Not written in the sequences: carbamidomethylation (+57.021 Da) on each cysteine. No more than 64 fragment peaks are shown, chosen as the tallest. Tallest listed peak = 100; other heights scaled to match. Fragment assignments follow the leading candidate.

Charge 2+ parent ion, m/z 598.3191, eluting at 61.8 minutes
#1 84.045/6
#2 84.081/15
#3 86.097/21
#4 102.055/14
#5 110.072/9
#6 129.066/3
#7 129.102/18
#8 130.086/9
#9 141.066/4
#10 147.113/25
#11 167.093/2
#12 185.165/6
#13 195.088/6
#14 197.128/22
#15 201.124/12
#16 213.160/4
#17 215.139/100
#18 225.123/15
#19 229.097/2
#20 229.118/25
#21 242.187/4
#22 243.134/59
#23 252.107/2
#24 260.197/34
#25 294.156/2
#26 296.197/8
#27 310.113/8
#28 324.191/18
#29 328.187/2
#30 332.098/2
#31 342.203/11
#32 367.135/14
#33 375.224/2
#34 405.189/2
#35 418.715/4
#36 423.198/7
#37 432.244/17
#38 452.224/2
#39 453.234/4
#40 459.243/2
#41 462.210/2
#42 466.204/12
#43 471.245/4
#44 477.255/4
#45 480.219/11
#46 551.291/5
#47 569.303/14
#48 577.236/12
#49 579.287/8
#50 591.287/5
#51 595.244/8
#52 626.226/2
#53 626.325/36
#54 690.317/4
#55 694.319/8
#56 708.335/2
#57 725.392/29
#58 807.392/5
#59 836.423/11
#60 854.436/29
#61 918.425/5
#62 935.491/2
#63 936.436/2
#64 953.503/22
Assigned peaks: {"y(1) +K": 147.11, "y(2) +L": 260.20, "y(3) +D": 375.22, "y(4) +G": 432.24, "y(5) +H": 569.30, "y(6) +G": 626.33, "y(7) +V": 725.39, "y(8) +E": 854.44, "y(9) +V": 953.50, "y(9)^2": 477.26, "b(2) +EL": 243.13, "b(3) +V": 342.20, "b(4) +E": 471.25, "b(9)": 936.44, "y(1)-18": 129.10, "y(1)-17": 130.09, "y(2)-18": 242.19, "y(5)-18": 551.29, "y(8)-18": 836.42, "y(8)-18^2": 418.72, "y(9)-18": 935.49, "b(2)-18": 225.12, "b(3)-18": 324.19, "b(4)-18": 453.23, "b(9)-18": 918.43, "a(1)": 102.06, "a(2)": 215.14, "int(GH-28)": 167.09, "int(LV-28)": 185.17, "int(GH)": 195.09, "int(VE-28)": 201.12, "int(LV)": 213.16, "int(VE)": 229.12, "int(GHG)": 252.11, "int(VGH)": 294.16, "int(HGD)": 310.11, "int(VEV)": 328.19, "int(GHGD)": 367.14, "int(EVGH)": 423.20, "imm. E-18": 84.05, "imm. K-17": 84.08, "imm. L/I": 86.10, "imm. H": 110.07}
Top hit: ELVEVGHGDLK
ID confidence: 99%
Mods: none; Molecular formula: C52H86N14O18; Precursor error: -0.7 ppm; Share of listed intensity explained: 84%; Bond coverage: 9 of 10; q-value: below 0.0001; Measured neutral mass: 1194.624 Da; Residues whose order the peaks leave open: E1-L2

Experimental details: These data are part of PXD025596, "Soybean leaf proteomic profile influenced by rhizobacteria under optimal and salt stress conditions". Species of origin: Glycine max. Sample details: material: leaf; setting: growth chamber, vermiculite; time: 28 days after planting. The protein sample was treated with trypsin for digestion. The instrument used was Q Exactive HF.